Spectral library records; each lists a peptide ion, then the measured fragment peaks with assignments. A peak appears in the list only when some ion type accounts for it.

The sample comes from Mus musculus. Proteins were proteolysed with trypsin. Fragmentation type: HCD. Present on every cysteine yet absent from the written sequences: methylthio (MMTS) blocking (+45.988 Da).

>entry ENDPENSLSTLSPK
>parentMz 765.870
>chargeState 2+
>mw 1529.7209
#MZ|I(rel)|annotation
147.113|26|y(1)
185.092|9|internal SP
199.108|13|internal PE-CO
202.082|8|internal NS
226.082|42|b(2)-H2O
226.155|8|y(2)-H2O
227.102|29|internal PE
244.093|10|b(2)
244.166|54|y(2)
313.187|32|y(3)-H2O
331.197|55|y(3)
341.110|29|b(3)-H2O
341.145|20|internal PEN
359.119|14|b(3)
428.178|8|internal PENS
438.162|13|b(4)-H2O
545.329|17|y(5)
577.806|16|y(11)-H2O++
578.301|23|y(11)-NH3++
586.812|59|y(11)++
632.360|41|y(6)
745.445|30|y(7)
832.477|42|y(8)
929.487|13|y(9)-NH3
946.521|59|y(9)
1057.559|8|y(10)-H2O
1058.541|8|y(10)-NH3
1075.562|27|y(10)
1155.595|8|y(11)-NH3
1172.616|100|y(11)
1287.642|25|y(12)
Confidence: secure

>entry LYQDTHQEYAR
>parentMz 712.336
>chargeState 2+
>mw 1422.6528
#MZ|I(rel)|annotation
101.071|30|immonium Q
110.072|6|immonium H
136.076|70|immonium Y
175.119|22|y(1)
244.092|13|internal QD
246.156|13|y(2)
249.160|88|a(2)
277.155|26|b(2)
292.129|16|internal YQ
402.193|13|y(6)++
405.212|8|b(3)
407.155|11|internal YQD
409.220|27|y(3)
452.717|21|y(7)++
510.231|14|y(8)++
520.241|9|b(4)
538.263|25|y(4)
565.255|56|y(9)-H2O++
565.749|83|y(9)-NH3++
574.260|49|y(9)++
646.786|12|y(10)-H2O++
655.792|91|y(10)++
666.321|60|y(5)
703.327|20|prec-H2O++
703.825|32|prec-NH3++
758.344|7|b(6)
803.379|65|y(6)
886.409|11|b(7)
904.426|58|y(7)
1015.457|11|b(8)
1019.455|100|y(8)
1129.503|10|y(9)-H2O
1130.490|21|y(9)-NH3
1147.513|86|y(9)
1310.579|9|y(10)
Confidence: secure

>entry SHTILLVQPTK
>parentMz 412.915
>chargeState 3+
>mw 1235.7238
#MZ|I(rel)|annotation
60.045|10|a(1)
70.066|14|immonium P
72.081|25|immonium V
74.061|7|y(1)++
84.045|12|immonium Q-NH3
84.081|11|immonium K-NH3
86.097|100|immonium L/I
101.071|11|immonium Q
110.071|8|immonium H
129.102|18|y(1)-H2O
130.086|16|y(1)-NH3
147.113|46|y(1)
225.098|12|b(2)
228.134|5|y(4)-H2O++
248.161|5|y(2)
308.134|4|b(3)-H2O
326.145|5|b(3)
345.213|19|y(3)
421.219|5|b(4)-H2O
439.230|7|b(4)
455.261|5|y(4)-H2O
456.244|8|y(4)-NH3
534.302|4|b(5)-H2O
552.315|8|b(5)
Confidence: secure

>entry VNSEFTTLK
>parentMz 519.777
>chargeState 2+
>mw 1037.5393
#MZ|I(rel)|annotation
147.113|10|y(1)
186.124|8|a(2)
197.092|17|b(2)-NH3
202.082|3|internal NS
214.119|30|b(2)
217.082|3|internal SE
260.197|7|y(2)
283.140|3|b(3)-H2O
284.124|3|b(3)-NH3
301.151|4|b(3)
361.244|11|y(3)
413.167|4|b(4)-NH3
461.237|11|y(8)-H2O++
461.732|6|y(8)-NH3++
462.292|15|y(4)
510.773|5|prec-H2O++
591.350|2|y(5)-H2O
609.361|39|y(5)
720.392|2|y(6)-H2O
738.403|17|y(6)
807.424|8|y(7)-H2O
825.435|100|y(7)
921.468|10|y(8)-H2O
922.453|27|y(8)-NH3
939.478|63|y(8)
Confidence: secure

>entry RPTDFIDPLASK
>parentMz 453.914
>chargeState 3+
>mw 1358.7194
#MZ|I(rel)|annotation
147.113|5|y(1)
183.149|7|internal PL-CO
185.092|3|internal DP-CO
201.123|2|y(4)-NH3++
211.144|7|internal PL
213.087|3|internal DP
216.134|2|y(2)-H2O
229.118|6|internal ID
234.145|11|y(2)
254.161|4|b(2)
258.163|17|y(5)++
282.181|6|internal PLA
287.170|2|y(3)-H2O
305.182|18|y(3)
309.157|2|b(5)++
315.676|3|y(6)++
326.171|7|internal IDP
369.213|5|internal PLAS
397.208|6|internal DPLA
418.266|10|y(4)
442.240|5|a(4)
452.225|2|b(4)-H2O
470.236|75|b(4)
497.308|4|y(5)-H2O
515.319|59|y(5)
589.310|6|a(5)
599.293|2|b(5)-H2O
612.336|3|y(6)-H2O
617.304|100|b(5)
630.345|32|y(6)
702.394|5|a(6)
730.388|9|b(6)
743.427|5|y(7)
845.415|14|b(7)
Confidence: secure